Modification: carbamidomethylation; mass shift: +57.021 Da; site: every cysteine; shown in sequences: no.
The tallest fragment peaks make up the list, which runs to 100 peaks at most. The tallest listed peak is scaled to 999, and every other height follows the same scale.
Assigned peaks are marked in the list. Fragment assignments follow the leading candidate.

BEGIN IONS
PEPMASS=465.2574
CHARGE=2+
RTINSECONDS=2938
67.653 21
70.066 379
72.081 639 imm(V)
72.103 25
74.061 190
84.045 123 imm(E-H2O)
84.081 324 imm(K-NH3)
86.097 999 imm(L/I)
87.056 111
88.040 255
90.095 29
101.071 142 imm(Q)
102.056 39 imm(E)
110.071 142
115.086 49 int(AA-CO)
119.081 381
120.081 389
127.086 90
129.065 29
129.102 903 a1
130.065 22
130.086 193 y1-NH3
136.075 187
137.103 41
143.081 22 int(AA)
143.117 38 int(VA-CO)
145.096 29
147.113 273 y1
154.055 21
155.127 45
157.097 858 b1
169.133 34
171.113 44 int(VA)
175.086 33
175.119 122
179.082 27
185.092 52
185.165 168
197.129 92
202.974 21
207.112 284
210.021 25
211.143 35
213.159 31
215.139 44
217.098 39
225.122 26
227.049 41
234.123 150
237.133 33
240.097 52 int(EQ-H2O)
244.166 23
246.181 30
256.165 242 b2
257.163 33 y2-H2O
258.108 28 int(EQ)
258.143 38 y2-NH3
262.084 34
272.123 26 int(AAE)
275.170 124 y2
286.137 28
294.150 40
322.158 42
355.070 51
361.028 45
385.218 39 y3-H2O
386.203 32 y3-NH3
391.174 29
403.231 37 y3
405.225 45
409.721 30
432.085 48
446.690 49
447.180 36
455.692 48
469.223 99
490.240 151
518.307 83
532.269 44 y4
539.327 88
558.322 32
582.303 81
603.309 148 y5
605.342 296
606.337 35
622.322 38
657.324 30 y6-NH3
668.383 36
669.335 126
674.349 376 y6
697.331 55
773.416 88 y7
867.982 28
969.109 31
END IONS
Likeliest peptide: (+43.01)-LVAAEQQK - 0.99
Theoretical neutral mass: 928.4978 Da
Precursor error: +2.6 ppm
Organism: Homo sapiens
Precursor neutral mass: 928.500 Da
Order not shown by the fragments: none

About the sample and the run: Sample origin: Homo sapiens. Conditions of this sample: material: cultured cells; fraction: HILIC fraction 12. enzyme=trypsin. Fragmentation by HCD.